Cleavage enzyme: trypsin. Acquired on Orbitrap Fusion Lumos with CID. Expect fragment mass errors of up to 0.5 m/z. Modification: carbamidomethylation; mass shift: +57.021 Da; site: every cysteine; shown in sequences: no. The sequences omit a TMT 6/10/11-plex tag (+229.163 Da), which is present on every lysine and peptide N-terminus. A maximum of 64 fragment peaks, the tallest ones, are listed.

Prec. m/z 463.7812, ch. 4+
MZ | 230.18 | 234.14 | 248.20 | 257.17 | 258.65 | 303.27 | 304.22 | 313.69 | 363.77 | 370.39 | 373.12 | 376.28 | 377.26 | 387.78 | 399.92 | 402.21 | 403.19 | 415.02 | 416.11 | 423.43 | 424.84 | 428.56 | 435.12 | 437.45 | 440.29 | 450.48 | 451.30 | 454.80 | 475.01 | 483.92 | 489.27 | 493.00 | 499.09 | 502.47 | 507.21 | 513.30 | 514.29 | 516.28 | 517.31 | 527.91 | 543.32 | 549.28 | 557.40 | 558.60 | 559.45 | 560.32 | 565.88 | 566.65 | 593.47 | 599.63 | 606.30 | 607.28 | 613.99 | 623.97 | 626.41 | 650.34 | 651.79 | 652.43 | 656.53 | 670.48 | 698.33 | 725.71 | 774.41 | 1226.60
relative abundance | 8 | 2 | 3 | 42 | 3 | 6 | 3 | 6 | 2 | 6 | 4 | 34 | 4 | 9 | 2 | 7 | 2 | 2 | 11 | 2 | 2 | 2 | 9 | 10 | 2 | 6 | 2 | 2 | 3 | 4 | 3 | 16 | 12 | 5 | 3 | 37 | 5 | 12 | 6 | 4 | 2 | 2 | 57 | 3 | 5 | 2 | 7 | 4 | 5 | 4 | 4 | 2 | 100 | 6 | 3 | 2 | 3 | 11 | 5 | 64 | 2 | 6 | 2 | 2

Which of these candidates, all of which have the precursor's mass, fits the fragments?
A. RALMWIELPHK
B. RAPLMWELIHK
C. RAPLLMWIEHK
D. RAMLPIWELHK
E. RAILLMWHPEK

B

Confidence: 99%
Peak assignments: 257.17 y2^2 | 313.69 y3^2 | 370.39 y4^2 | 376.28 y1 | 377.26 y1 M+1 | 399.92 b5^2 | 435.12 y5^2 | 440.29 b2-NH3 | 493.00 b6^2 | 513.30 y2 | 514.29 y2 M+1 | 527.91 y6^2 | 557.40 b7^2 | 593.47 y7^2 | 613.99 b8^2 | 626.41 y3 | 670.48 b9^2 | 1226.60 b8